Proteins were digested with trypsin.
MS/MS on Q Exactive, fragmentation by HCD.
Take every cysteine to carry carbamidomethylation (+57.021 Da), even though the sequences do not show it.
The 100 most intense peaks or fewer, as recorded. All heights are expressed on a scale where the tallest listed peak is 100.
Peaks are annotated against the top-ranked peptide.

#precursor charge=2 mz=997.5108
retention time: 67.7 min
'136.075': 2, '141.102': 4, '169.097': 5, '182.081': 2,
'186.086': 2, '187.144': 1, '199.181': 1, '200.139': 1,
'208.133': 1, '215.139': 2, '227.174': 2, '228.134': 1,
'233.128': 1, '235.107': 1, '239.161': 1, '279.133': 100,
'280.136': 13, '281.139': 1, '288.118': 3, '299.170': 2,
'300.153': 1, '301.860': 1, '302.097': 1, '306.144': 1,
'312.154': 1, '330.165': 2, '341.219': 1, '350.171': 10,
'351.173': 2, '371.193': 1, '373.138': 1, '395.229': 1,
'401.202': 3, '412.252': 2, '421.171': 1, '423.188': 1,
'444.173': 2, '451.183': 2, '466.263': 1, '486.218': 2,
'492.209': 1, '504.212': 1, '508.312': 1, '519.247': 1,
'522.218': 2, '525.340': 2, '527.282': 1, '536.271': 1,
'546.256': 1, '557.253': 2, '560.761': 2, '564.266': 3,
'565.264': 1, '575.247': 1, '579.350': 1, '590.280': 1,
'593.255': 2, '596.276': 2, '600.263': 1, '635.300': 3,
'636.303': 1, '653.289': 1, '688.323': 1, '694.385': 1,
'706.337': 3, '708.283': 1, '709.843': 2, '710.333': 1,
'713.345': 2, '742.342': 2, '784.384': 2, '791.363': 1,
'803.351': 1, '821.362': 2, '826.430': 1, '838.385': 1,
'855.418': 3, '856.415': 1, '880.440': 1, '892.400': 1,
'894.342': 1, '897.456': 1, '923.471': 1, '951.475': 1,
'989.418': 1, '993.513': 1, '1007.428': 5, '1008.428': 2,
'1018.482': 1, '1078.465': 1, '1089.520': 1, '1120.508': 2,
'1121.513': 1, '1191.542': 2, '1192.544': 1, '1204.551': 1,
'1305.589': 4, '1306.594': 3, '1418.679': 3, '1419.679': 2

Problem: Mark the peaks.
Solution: 136.075 immonium Y, 141.102 int. AP-CO, 169.097 int. AP, 182.081 y1, 186.086 int. AN, 187.144 a2, 199.181 int. LL-CO, 200.139 int. NL-CO, 215.139 b2, 227.174 int. LL, 228.134 int. NL, 235.107 int. AY, 279.133 y2, 280.136 y2 iso1, 281.139 y2 iso2, 288.118 int. TDA, 299.170 int. IAN, 300.153 int. ADI, 302.097 int. DAD, 306.144 int. AYA, 312.154 b3-H2O, 330.165 b3, 341.219 int. NLL, 350.171 y3, 351.173 y3 iso1, 371.193 int. ADIA, 401.202 b4, 412.252 int. IANL, 421.171 int. DAYA, 451.183 int. TDAY, 536.271 a5, 546.256 b5-H2O, 564.266 b5, 635.300 b6, 636.303 b6 iso1, 688.323 b7-H2O, 706.337 b7, 803.351 b8-H2O, 821.362 b8, 892.400 b9, 989.418 b10-H2O, 1007.428 b10, 1008.428 b10 iso1, 1120.508 b11, 1121.513 b11 iso1, 1191.542 b12, 1192.544 b12 iso1, 1305.589 b13, 1306.594 b13 iso1, 1418.679 b14, 1419.679 b14 iso1

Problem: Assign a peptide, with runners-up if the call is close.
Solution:
* ITDAYAADADIANLLLAPY: 99%

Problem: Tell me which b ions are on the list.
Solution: b2, b3, b4, b5, b6, b7, b8, b9, b10, b11, b12, b13 and b14.

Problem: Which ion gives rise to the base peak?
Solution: Identity of m/z 279.133: y2 - the last 2 residues (PY), charge 1+.

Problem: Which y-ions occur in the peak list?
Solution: y1, y2 and y3.

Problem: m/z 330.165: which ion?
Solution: The peak at m/z 330.165 comes from b3, that is, the first 3 residues (ITD), charge 1+.